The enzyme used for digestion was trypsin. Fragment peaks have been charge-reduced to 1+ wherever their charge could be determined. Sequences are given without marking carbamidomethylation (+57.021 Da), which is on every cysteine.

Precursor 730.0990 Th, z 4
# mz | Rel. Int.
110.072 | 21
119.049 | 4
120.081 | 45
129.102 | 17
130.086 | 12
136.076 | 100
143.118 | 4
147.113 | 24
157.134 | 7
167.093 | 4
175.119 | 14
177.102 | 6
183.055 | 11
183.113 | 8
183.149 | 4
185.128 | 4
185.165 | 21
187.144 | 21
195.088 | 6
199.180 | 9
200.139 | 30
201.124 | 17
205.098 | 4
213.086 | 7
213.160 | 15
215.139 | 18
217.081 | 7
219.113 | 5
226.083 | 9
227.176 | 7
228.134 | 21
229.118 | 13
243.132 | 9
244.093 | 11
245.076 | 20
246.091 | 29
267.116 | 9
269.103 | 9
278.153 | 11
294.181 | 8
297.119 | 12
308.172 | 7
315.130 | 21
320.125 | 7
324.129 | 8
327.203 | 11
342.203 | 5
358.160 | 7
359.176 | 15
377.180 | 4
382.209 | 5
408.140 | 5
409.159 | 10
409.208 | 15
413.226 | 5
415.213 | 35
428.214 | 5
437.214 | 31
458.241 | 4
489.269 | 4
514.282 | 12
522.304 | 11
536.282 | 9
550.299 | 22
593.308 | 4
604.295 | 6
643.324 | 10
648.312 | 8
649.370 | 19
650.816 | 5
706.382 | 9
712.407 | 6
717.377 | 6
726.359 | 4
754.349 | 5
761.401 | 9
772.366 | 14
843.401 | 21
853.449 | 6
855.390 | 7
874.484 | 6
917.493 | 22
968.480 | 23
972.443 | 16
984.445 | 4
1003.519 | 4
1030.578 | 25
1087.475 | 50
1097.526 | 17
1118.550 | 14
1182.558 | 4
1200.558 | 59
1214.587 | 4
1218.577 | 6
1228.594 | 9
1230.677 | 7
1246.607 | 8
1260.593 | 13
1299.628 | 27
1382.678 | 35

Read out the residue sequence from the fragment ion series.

Precursor: m/z 730.0990; charge: 4+; neutral mass: 2916.367 Da.

y-ion ladder, read starting at the C-terminus, from H2O plus a proton (19.018):
y1 147.113: +128.095 = K
y2 278.153: +131.040 = M
y3 415.213: +137.060 = H
y4 514.282: +99.069 = V
y5 643.324: +129.042 = E
y6 772.366: +129.042 = E
y7 843.401: +71.035 = A
y8 972.443: +129.042 = E
y9 1087.475: +115.032 = D
y10 1200.558: +113.083 = L/I
y11 1299.628: +99.070 = V
From the last y ion up to MH+: 1617.75 = unidentified residues

b-ion series, N-terminus onward, starting at 1.007 (a proton):
b2 243.132: +242.125 = possibly E + L/I, or K + N
b4 437.214: +194.082 = possibly G + H
b5 550.299: +113.085 = L/I
b6 649.370: +99.071 = V
b7 706.382: +57.012 = G
b8 853.449: +147.067 = F
b9 968.480: +115.031 = D
b10 1097.526: +129.046 = E
b11 1260.593: +163.067 = Y

b 1260.593 plus y 1299.628 differs from the neutral mass plus two protons by 358.16 = unidentified residues

These steps get as far as <gap 242.125><gap 194.082>LVGFDEY<gap 358.16>VLDEAEEVHMK, leaving the gaps open. Mass does not tell L from I, so L stands for either.

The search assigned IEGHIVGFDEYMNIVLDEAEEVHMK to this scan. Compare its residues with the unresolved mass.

The gap of 242.125 is IE, calculated 242.127.
The gap of 194.082 is GH, calculated 194.080.
The gap of 358.16 is MNI, calculated 358.167.
Its calculated mass is 2916.367 Da, and the precursor gives 2916.367.

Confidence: high, 99%
Fragment annotation:
- 147.113: y1
- 278.153: y2
- 415.213: y3
- 514.282: y4
- 643.324: y5
- 772.366: y6
- 843.401: y7
- 972.443: y8
- 1087.475: y9
- 1200.558: y10
- 1299.628: y11
- 243.132: b2
- 437.214: b4
- 219.113: b4++
- 550.299: b5
- 649.370: b6
- 706.382: b7
- 853.449: b8
- 968.480: b9
- 1097.526: b10
- 1260.593: b11
- 129.102: y1-H2O
- 130.086: y1-NH3
- 754.349: y6-H2O
- 1182.558: y10-H2O
- 215.139: a2
- 522.304: a5
- 167.093: internal GH-CO
- 177.102: internal GF-CO
- 185.165: internal IV-CO
- 195.088: internal GH
- 200.139: internal NI-CO
- 201.124: internal LD-CO
- 205.098: internal GF
- 213.160: internal IV
- 217.081: internal DE-CO
- 228.134: internal NI
- 229.118: internal LD
- 245.076: internal DE
- 246.091: internal MN
- 308.172: internal GHI
- 320.125: internal GFD
- 324.129: internal EGH
- 327.203: internal NIV
- 358.160: internal LDE
- 359.176: internal MNI
- 408.140: internal DEY
- 458.241: internal MNIV
- 110.072: imm(H)
- 120.081: imm(F)
- 136.076: imm(Y)